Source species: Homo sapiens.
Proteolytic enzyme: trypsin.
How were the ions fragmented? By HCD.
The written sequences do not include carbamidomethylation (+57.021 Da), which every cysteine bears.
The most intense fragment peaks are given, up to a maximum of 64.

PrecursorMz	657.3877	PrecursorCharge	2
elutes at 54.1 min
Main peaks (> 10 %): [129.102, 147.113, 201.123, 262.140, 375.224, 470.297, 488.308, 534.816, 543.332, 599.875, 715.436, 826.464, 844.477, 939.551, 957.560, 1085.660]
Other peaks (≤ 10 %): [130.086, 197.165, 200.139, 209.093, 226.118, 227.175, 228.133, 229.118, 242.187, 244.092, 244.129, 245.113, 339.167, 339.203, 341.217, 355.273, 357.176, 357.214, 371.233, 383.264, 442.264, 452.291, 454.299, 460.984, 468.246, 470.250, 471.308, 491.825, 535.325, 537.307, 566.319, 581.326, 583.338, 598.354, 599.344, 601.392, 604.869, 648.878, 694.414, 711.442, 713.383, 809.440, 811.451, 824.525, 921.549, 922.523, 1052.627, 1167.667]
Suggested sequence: DLKLENLLLDK (prob. 0.99)
Chemical formula: C59H104N14O19
Theoretical neutral mass: 1312.7602 Da
Precursor mass error: +0.5 ppm
Bonds covered: 10 of 10
From protein: Testis-specific serine/threonine-protein kinase 4 (TSSK4, Q6SA08)
Protein positions: 148-158
Fragment ions: 129.102 y1-H2O, 130.086 y1-NH3, 147.113 y1, 200.139 int. NL-CO, 201.123 a2, 227.175 int. LL, 228.133 int. NL, 229.118 b2, 242.187 int. LK, 244.092 int. EN, 244.129 y2-H2O, 245.113 y2-NH3, 262.140 y2, 339.167 int. LEN-H2O, 339.203 b3-H2O, 341.217 int. NLL, 355.273 int. LKL, 357.176 int. LEN, 357.214 b3, 375.224 y3, 452.291 b4-H2O, 454.299 int. NLLL, 470.297 b4, 488.308 y4, 534.816 y9-NH3 2+, 543.332 y9 2+, 581.326 b5-H2O, 599.344 b5, 599.875 y10 2+, 601.392 y5, 648.878 precursor-NH3 2+, 713.383 b6, 715.436 y6, 809.440 b7-NH3, 826.464 b7, 844.477 y7, 921.549 b8-H2O, 922.523 b8-NH3, 939.551 b8, 957.560 y8, 1052.627 b9, 1085.660 y9, 1167.667 b10